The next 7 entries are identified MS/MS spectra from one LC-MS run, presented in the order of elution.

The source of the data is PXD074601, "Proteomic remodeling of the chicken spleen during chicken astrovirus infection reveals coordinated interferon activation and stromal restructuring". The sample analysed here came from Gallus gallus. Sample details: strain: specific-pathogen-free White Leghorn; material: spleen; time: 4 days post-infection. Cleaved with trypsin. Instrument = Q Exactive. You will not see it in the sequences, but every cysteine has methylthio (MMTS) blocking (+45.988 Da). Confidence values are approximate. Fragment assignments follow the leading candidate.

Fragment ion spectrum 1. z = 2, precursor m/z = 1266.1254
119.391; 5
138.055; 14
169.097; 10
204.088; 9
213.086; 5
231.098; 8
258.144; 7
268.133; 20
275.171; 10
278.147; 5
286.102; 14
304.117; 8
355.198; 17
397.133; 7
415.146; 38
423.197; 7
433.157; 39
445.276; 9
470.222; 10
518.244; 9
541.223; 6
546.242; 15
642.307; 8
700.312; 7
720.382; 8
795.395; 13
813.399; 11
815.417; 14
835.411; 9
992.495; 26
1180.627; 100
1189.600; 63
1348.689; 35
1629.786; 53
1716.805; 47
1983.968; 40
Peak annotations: {"275.171": "y2", "445.276": "y4", "720.382": "y7", "835.411": "y8", "1189.600": "y12", "1629.786": "y16", "815.417": "y16 2+", "1983.968": "y20", "992.495": "y20 2+", "304.117": "b3", "433.157": "b4", "546.242": "b5", "813.399": "b8", "258.144": "y2-NH3", "286.102": "b3-H2O", "415.146": "b4-H2O", "795.395": "b8-H2O", "518.244": "a5", "169.097": "internal PA", "213.086": "internal TE-H2O", "231.098": "internal TE", "355.198": "internal PAVS", "470.222": "internal PASVD"}
Best match: DSTEIPAVSPQSQPASVDSSTAVQK with an M+2 precursor (strong, 90%)

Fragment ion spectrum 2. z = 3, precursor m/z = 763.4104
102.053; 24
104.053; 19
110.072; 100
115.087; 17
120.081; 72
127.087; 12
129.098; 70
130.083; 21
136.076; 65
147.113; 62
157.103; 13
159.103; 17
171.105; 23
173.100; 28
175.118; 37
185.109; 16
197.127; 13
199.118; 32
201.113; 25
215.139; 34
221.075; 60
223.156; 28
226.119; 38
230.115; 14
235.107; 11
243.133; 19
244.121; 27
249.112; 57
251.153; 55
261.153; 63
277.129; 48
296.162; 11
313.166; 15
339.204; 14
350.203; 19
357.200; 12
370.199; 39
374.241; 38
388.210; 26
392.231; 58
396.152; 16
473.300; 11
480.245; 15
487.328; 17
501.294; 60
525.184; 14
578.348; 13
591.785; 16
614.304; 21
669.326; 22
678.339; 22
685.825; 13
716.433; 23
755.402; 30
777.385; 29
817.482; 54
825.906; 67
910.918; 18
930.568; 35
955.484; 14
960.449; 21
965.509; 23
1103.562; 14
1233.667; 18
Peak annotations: {"147.113": "y1", "261.153": "y2", "374.241": "y3", "487.328": "y4", "716.433": "y6", "817.482": "y7", "930.568": "y8", "578.348": "y10 2+", "251.153": "b2", "388.210": "b3", "501.294": "b4", "350.203": "b6 2+", "480.245": "b8 2+", "614.304": "b11 2+", "678.339": "b12 2+", "370.199": "b3-H2O", "669.326": "b12-H2O 2+", "223.156": "a2", "473.300": "a4", "339.204": "internal PQL", "104.053": "Imm-M", "110.072": "Imm-H"}
Best match: HLHIPTMENGPQLTTQILNK with an M+3 precursor (very strong, 99%)

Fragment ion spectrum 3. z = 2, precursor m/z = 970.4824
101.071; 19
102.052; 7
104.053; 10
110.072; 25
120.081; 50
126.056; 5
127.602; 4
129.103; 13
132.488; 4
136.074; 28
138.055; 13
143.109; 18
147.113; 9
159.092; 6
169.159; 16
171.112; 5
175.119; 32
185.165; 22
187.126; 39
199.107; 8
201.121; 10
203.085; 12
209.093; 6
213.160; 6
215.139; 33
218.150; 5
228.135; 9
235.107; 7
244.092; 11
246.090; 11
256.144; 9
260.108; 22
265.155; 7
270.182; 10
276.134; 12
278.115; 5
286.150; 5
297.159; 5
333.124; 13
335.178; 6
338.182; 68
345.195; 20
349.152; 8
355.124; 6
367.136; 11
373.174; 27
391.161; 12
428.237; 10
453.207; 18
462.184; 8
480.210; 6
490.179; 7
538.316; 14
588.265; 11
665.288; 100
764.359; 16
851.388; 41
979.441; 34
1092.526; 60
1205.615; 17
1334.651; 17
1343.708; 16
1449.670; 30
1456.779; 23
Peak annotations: {"175.119": "y1", "338.182": "y2", "453.207": "y3", "665.288": "y5", "764.359": "y6", "851.388": "y7", "979.441": "y8", "1092.526": "y9", "1205.615": "y10", "1334.651": "y11", "1449.670": "y12", "215.139": "b2", "588.265": "b5-NH3", "244.092": "internal QD", "276.134": "internal FQ", "391.161": "internal FQD", "101.071": "Imm-Q", "120.081": "Imm-F", "136.074": "Imm-Y"}
Best match: TLFQDEILQSVPDDYR with an M+1 precursor (very strong, 99%)

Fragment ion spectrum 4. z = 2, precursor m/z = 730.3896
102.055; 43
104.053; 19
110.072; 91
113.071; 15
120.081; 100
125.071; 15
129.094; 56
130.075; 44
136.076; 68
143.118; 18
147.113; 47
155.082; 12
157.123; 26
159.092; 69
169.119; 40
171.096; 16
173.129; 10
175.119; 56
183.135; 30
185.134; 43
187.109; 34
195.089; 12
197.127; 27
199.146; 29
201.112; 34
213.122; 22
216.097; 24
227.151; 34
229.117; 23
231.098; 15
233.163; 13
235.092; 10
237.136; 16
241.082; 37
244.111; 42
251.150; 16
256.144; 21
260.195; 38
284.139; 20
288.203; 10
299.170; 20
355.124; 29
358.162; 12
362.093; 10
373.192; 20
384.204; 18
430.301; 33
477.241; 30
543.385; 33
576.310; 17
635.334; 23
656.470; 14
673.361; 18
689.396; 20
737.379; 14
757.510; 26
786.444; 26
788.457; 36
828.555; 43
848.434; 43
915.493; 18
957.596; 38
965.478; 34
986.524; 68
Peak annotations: {"147.113": "y1", "260.195": "y2", "430.301": "y4", "543.385": "y5", "656.470": "y6", "757.510": "y7", "828.555": "y8", "957.596": "y9", "241.082": "b2-H2O", "355.124": "b3-H2O", "102.055": "a1", "231.098": "a2"}
Best match: EENEEATILGILK with an M+1 precursor (very strong, 99%)

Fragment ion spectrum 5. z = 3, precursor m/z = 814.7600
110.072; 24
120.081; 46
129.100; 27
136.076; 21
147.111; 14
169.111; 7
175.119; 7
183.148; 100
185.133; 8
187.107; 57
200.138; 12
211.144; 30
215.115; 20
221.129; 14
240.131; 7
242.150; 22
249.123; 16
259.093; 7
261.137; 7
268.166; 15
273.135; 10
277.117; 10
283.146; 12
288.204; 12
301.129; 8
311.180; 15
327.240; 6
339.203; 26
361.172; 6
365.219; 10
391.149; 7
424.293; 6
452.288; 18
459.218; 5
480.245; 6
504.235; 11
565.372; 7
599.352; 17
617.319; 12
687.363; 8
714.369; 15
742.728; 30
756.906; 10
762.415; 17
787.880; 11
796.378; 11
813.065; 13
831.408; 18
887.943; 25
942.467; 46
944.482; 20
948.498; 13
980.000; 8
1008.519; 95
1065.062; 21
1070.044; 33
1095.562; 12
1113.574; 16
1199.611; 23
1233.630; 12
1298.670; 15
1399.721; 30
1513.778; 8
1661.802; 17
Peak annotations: {"147.111": "y1", "365.219": "y3", "480.245": "y4", "942.467": "y8", "1199.611": "y10", "1298.670": "y11", "1399.721": "y12", "756.906": "y13 2+", "1661.802": "y14", "831.408": "y14 2+", "887.943": "y15 2+", "944.482": "y16 2+", "980.000": "y17 2+", "1008.519": "y18 2+", "1065.062": "y19 2+", "1113.574": "y20 2+", "742.728": "y20 3+", "187.107": "a2", "183.148": "internal PI-CO", "211.144": "internal PI", "242.150": "internal IGA", "268.166": "internal PIG", "339.203": "internal PIGA", "452.288": "internal PIGAI", "565.372": "internal PIGAII", "110.072": "Imm-H", "120.081": "Imm-F"}
Best match: DVPIGAIICITVEKPEHVDAFK with an M+2 precursor (very strong, 99%)

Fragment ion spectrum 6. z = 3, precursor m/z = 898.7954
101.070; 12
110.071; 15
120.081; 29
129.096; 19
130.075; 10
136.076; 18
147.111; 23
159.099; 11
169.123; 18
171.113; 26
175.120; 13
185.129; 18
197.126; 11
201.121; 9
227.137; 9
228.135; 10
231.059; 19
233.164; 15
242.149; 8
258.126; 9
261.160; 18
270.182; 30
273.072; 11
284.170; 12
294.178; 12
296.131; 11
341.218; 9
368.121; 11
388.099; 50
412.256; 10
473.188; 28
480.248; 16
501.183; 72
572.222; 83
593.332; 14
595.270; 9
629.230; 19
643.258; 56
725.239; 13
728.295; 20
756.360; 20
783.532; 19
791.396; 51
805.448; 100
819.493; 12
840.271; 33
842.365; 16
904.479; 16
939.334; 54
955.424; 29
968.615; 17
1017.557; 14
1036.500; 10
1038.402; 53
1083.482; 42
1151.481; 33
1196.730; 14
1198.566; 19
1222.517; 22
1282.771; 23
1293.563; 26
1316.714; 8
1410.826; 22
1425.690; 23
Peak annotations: {"147.111": "y1", "595.270": "y5", "791.396": "y7", "904.479": "y8", "1017.557": "y9", "1316.714": "y12", "805.448": "y15 2+", "231.059": "b2", "368.121": "b3", "629.230": "b5", "728.295": "b6", "955.424": "b8", "1083.482": "b9", "593.332": "internal PPVGEL", "101.070": "Imm-Q", "110.071": "Imm-H", "120.081": "Imm-F"}
Best match: DDHFNVNIQPPVGELLLPVTMSEK with an M+2 precursor (very strong, 99%)

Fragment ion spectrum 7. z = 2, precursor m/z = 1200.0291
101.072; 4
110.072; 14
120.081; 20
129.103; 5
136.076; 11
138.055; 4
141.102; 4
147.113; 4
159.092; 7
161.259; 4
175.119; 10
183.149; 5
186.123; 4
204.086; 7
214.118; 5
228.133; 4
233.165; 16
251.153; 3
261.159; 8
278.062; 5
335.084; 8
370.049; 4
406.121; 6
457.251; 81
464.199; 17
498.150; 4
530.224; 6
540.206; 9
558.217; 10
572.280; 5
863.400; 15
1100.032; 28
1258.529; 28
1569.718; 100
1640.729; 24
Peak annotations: {"175.119": "y1", "457.251": "y4", "572.280": "y5", "863.400": "y7", "1258.529": "y10", "1569.718": "y13", "261.159": "b2", "233.165": "a2", "278.062": "internal CQ", "335.084": "internal GCQ", "406.121": "internal GCQA", "498.150": "internal YGCQ", "101.072": "Imm-Q", "120.081": "Imm-F", "136.076": "Imm-Y"}
Best match: FLYGCQAPTICFVYQDPQGR with an M+1 precursor (strong, 90%)